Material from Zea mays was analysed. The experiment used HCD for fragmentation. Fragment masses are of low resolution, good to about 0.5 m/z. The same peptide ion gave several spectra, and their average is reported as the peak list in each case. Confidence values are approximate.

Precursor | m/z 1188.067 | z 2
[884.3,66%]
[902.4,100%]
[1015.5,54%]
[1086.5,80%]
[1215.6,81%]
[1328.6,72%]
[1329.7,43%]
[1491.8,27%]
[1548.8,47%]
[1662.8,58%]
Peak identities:
| m/z | ion |
|---|---|
| 902.4 | y8 |
| 1015.5 | y9 +I |
| 1086.5 | y10 +A |
| 1215.6 | y11 +E |
| 1328.6 | y12 +L |
| 1491.8 | y13 +Y |
| 1548.8 | y14 +G |
| 1662.8 | y15 +N |
| 884.3 | b8 |
| 1329.7 | y12 isotope |
Peptide candidates: {"[Acetyl]-AGNEWINGYLEAILDSHTSSR": "90%"}
Molecular formula: C103H155N29O36
Calculated mass: 2374.1190 Da
Share of listed intensity explained: 100%
Protein: Sucrose-phosphate synthase (SPS, P31927)
Location: 2-22
Taxon: Zea mays